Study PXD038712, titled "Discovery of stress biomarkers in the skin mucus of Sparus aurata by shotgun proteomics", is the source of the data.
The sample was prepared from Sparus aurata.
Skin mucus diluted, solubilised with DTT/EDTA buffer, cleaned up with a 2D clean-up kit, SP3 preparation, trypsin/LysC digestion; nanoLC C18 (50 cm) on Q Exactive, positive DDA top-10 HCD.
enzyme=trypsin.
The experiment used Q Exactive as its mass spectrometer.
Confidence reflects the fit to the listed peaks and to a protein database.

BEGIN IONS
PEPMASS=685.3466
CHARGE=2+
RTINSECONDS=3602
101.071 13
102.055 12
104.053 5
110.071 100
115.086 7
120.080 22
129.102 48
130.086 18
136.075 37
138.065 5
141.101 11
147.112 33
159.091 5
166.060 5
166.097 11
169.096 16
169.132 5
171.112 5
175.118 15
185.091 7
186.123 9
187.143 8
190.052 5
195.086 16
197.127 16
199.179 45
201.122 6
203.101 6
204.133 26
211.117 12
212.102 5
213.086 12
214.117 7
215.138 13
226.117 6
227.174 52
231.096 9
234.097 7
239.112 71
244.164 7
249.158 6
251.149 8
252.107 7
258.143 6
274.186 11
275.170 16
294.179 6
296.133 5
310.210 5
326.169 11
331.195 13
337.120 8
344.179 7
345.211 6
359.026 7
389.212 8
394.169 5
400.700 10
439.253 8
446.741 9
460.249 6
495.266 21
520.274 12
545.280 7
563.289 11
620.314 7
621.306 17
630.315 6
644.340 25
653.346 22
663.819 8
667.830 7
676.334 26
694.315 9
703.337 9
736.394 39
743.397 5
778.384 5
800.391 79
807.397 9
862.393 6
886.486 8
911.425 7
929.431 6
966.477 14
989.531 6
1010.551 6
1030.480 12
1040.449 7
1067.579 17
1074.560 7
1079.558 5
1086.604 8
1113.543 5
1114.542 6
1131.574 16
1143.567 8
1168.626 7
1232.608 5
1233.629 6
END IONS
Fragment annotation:
147.112: y1
204.133: y2
275.170: y3
389.212: y4
460.249: y5
694.315: y7
807.397: y8
1074.560: y11
1131.574: y12
239.112: b2
296.133: b3
563.289: b6
129.102: y1-H2O
130.086: y1-NH3
186.123: y2-H2O
258.143: y3-NH3
630.315: y7-CH4SO
743.397: y8-CH4SO
1010.551: y11-CH4SO
1067.579: y12-CH4SO
1114.542: y12-NH3
1168.626: y13-CH4SO
545.280: b6-H2O
211.117: a2
653.346: prec-CH4SO++
676.334: prec-H2O++
212.102: GPG internal
104.053: imm M
110.071: imm H
Potential peptides:
1. HTGPGILSM(+15.99)ANAGK, probability 99%
Modified residues: oxidation on M9
Formula: C57H96N18O19S
Calculated monoisotopic mass: 1368.6820 Da
Precursor error: -2.4 ppm
Intensity explained: 38%
Backbone bonds with an ion: 9 of 13
Precursor neutral mass: 1368.679 Da